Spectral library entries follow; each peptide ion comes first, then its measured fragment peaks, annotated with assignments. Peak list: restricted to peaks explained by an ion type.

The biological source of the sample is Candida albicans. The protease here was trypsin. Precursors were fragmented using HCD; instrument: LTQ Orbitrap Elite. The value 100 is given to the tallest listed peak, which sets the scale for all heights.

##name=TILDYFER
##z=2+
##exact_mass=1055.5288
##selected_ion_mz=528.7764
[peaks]
102.06 4 imm(E)
120.08 100 imm(F)
136.08 22 imm(Y)
175.12 17 y1
187.15 76 a2
197.13 4 b2-H2O
199.18 10 int IL-CO
201.12 8 int LD-CO
215.14 18 b2
227.18 5 int IL
229.12 5 int LD
451.23 3 y3
614.30 18 y4
729.32 11 y5
842.41 29 y6
Confidence in the match: 0.99